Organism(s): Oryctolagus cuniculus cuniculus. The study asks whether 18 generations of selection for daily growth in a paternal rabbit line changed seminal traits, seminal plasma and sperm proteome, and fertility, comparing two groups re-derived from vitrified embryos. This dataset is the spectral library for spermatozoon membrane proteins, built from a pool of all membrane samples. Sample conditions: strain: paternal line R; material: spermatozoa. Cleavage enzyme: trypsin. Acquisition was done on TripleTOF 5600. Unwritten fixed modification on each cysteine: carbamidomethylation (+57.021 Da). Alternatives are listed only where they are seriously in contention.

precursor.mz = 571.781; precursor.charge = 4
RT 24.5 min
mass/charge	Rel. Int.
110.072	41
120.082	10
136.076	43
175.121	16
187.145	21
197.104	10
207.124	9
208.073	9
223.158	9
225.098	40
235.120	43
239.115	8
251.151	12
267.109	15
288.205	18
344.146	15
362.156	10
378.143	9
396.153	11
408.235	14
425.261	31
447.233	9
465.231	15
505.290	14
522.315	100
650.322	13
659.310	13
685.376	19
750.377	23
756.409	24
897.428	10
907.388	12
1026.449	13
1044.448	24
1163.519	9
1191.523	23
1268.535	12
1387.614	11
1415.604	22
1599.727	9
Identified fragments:
* 175.121 = y1
* 288.205 = y2
* 425.261 = y3
* 522.315 = y4
* 685.376 = y5
* 756.409 = y6
* 225.098 = b2
* 362.156 = b3
* 1268.535 = b10
* 1415.604 = b11
* 1599.727 = b13
* 408.235 = y3-17
* 505.290 = y4-17
* 344.146 = b3-18
* 197.104 = a2
* 1387.614 = a11
* 207.124 = int PH-28
* 235.120 = int PH
* 239.115 = int HE-28
* 251.151 = int HL
* 267.109 = int HE
* 396.153 = int HEE
* 110.072 = Imm-H
* 120.082 = Imm-F
* 136.076 = Imm-Y
Call: SHHEEHERPEFIAYPHLR, confident, 99%
PTMs: none | Formula: C102H146N32O29 | Monoisotopic mass: 2283.0933 Da | Bonds covered: 10 of 17 | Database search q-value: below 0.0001 | Protein match: Cytochrome c oxidase subunit 6A1, mitochondrial (COX6A1, Q9TTT7) | Protein positions: 61-78 | Species: Oryctolagus cuniculus | Order not shown by the fragments: S1-H2, E4-E10